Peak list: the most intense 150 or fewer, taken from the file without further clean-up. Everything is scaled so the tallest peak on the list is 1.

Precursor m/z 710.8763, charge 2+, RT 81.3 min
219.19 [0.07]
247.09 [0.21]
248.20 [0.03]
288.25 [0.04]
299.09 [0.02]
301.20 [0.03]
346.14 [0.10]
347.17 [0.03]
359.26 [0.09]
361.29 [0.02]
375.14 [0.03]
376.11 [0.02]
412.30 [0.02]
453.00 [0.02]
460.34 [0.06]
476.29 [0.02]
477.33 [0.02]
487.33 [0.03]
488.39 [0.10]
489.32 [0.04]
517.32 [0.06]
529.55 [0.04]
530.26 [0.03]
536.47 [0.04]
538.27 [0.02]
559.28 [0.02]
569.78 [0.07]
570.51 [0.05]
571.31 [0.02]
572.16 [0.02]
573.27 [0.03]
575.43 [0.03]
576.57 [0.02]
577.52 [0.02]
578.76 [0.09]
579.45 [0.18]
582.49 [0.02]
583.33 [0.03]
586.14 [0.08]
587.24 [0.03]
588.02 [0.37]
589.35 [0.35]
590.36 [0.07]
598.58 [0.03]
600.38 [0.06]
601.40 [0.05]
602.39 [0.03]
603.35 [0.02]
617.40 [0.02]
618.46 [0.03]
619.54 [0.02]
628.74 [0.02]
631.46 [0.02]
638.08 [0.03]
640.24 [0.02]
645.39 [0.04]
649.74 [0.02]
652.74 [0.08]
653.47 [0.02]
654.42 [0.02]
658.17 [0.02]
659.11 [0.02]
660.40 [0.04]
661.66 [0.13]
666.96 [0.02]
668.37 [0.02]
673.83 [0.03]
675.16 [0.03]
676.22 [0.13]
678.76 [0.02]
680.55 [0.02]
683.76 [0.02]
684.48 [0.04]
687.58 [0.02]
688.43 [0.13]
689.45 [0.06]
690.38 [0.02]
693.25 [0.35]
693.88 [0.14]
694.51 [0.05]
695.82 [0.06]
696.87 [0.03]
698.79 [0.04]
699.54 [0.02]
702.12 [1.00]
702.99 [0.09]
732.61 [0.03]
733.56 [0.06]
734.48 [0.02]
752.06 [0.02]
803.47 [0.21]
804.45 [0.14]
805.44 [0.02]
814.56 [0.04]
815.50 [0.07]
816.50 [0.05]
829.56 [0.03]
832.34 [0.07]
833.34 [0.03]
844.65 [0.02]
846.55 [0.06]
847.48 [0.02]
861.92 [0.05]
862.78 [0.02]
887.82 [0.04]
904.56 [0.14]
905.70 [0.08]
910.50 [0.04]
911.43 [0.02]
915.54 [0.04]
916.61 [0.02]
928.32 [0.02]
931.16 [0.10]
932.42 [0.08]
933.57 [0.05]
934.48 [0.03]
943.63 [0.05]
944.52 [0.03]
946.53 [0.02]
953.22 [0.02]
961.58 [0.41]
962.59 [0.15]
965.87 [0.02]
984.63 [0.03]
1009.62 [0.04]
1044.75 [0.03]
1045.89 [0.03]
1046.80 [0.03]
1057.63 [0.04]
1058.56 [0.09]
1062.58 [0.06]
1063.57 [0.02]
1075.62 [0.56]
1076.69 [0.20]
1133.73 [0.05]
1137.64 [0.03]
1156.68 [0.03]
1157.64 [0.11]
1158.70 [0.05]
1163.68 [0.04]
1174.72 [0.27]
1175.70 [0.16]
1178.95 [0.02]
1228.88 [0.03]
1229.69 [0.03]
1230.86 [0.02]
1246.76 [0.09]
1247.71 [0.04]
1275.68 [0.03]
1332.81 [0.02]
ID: VFVNGTDVTEAIR [0.99]
PTMs: none
Monoisotopic mass: 1419.7358 Da
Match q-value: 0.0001
Order not fixed by the main ion series: none
Identified fragments:
702.12	precursor-H2O^2
1075.62	y10
961.58	y9
588.02	y11^2
589.35	y5
1174.72	y11
803.47	y7
247.09	b2
1076.69	y10 M+1
1175.70	y11 M+1
962.59	y9 M+1
904.56	y8
804.45	y7 M+1
661.66	y12^2
688.43	y6
1157.64	y11-NH3
346.14	b3
488.39	y4
359.26	y3
1058.56	y10-NH3
1246.76	b12
905.70	y8 M+1
219.19	a2
815.50	b8-NH3
600.38	b6-H2O
1062.58	b10
460.34	b4
689.45	y6 M+1
517.32	b5
1158.70	y11-NH3 M+1
1057.63	y10-H2O
1247.71	b12 M+1
915.54	b9-H2O
288.25	y2
618.46	b6
1229.69	b12-NH3
1156.68	y11-H2O
1063.57	b10 M+1
1230.86	b12-NH3 M+1
916.61	b9-H2O M+1

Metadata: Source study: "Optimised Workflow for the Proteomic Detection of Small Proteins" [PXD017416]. The sample originates from Bacillus subtilis subsp. subtilis str. 168. Sample details: strain: 168 trp+; material: cells; extract: trypsin digest; method: LTQ Orbitrap Elite, CID. The protein sample was treated with trypsin for digestion. Fragmentation was carried out by CID. Low-resolution MS/MS; allow 0.5 m/z on fragment masses.